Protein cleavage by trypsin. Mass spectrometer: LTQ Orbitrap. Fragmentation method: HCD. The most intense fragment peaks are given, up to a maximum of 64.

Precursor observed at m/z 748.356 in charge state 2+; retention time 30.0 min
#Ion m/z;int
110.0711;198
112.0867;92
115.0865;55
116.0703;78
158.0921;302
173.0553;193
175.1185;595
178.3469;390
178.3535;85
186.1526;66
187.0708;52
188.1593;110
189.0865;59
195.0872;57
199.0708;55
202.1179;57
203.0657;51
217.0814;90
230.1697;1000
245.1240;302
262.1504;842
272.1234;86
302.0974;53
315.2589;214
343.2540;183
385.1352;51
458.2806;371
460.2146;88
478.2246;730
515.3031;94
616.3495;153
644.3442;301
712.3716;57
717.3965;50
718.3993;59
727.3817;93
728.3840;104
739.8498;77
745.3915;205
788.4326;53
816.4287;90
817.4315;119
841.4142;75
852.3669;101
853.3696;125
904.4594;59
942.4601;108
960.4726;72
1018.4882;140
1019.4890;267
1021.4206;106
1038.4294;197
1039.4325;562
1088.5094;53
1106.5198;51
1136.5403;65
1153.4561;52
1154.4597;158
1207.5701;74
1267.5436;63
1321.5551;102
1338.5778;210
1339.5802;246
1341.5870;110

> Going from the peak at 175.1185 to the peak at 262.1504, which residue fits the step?
The gap comes to 87.0319. The residue that fits is serine (S), residue mass 87.0320.

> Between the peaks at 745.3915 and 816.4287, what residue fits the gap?
For a gap of 71.0372, the match is alanine (A), with residue mass 71.0371.

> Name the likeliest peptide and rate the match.
[TMT6plex]-LDGETASDSESR
ID confidence: 0.99
Runners-up: none in contention

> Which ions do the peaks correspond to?
ion	m/z
imm. R-NH3	112.0867
y1-NH3+	158.0921
int(DG)	173.0553
y1+	175.1185
int(GE)	187.0708
int(SE-CO)	189.0865
int(SE-H2O)	199.0708
int(SD)	203.0657
int(SE)	217.0814
whole tag	230.1697
y2-NH3+	245.1240
y2+	262.1504
int(DGE)	302.0974
a1+	315.2589
b1+	343.2540
b2+	458.2806
y4-H2O+	460.2146
y4+	478.2246
b3+	515.3031
a4+	616.3495
b4+	644.3442
a5+	717.3965
b5-H2O+	727.3817
parent-NH3++	739.8498
b5+	745.3915
a6+	788.4326
b6+	816.4287
y8+	852.3669
b8+	1018.4882
y10+	1038.4294
y11+	1153.4561

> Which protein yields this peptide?
Phosphatidate cytidylyltransferase 2 (Cds2, Q99L43, Mus musculus), residues 26 to 37.

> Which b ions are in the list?
b1, b2, b3, b4, b5, b6 and b8.

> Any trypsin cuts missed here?
None present.

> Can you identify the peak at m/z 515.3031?
For m/z 515.3031, the assignment is b3+: the first 3 residues (LDG), charge 1+.